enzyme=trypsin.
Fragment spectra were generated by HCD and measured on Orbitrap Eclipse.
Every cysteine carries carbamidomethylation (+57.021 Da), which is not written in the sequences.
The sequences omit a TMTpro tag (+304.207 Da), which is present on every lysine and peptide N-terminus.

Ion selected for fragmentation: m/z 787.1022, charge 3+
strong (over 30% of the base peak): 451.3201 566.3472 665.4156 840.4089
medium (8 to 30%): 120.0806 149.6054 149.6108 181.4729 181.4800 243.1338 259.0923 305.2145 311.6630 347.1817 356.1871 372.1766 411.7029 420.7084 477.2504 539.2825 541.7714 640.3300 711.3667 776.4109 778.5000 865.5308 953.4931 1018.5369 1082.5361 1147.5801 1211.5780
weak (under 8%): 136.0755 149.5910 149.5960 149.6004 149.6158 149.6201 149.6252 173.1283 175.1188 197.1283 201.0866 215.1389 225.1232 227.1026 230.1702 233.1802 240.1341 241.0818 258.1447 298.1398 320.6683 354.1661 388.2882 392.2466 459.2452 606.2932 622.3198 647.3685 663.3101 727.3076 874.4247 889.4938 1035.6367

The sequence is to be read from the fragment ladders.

Given a precursor m/z of 787.1022 and a charge of 3+, the neutral mass equals 2358.285 Da.

The y ladder begins at 19.018 (water plus a proton) and is read from the C-terminus:
y1 451.3201: +432.3023 = K(+304.21)
y2 566.3472: +115.0271 = D
y3 665.4156: +99.0684 = V
y4 778.5000: +113.0844 = L/I
y5 865.5308: +87.0308 = S
y7 1035.6367: +170.1059 = a gap (could be A + V, or G + L/I, in either order)
Taking the last y ion from MH+ leaves 1323.66 = an unread stretch

b ladder (N-terminus first), start = proton (1.007):
b1 392.2466: +391.2393 = S with the terminal +304.21
b2 539.2825: +147.0359 = M(+15.99)
b3 640.3300: +101.0475 = T
b4 711.3667: +71.0367 = A
b5 840.4089: +129.0422 = E
b6 953.4931: +113.0842 = L/I
b7 1082.5361: +129.0430 = E
b8 1211.5780: +129.0419 = E

The complement of y 1035.6367 lies 113.08 from b 1211.5780: L/I

Partial sequence: SM(+15.99)TAELEEL<170.1059>SLVDK. I and L are not distinguished.

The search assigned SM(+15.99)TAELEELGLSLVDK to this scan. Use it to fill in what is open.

The gap of 170.1059 is GL, calculated 170.106.
The whole peptide comes to 2358.285 Da, against 2358.285 measured.

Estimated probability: 99%
Fragment annotation:
m/z 201.0866: int(AE)
m/z 215.1389: int(EL-CO)
m/z 225.1232: int(EL-H2O)
m/z 240.1341: int(GLS-H2O)
m/z 241.0818: int(EE-H2O)
m/z 243.1338: int(EL)
m/z 258.1447: int(GLS)
m/z 259.0923: int(EE)
m/z 305.2145: cleaved tag
m/z 354.1661: int(ELE-H2O)
m/z 372.1766: int(ELE)
m/z 392.2466: b1
m/z 451.3201: y1
m/z 539.2825: b2
m/z 566.3472: y2
m/z 622.3198: b3-H2O
m/z 640.3300: b3
m/z 647.3685: b4-CH4SO
m/z 665.4156: y3
m/z 711.3667: b4
m/z 776.4109: b5-CH4SO
m/z 778.5000: y4
m/z 840.4089: b5
m/z 865.5308: y5
m/z 889.4938: b6-CH4SO
m/z 953.4931: b6
m/z 1018.5369: b7-CH4SO
m/z 1035.6367: y7
m/z 1082.5361: b7
m/z 1147.5801: b8-CH4SO
m/z 1211.5780: b8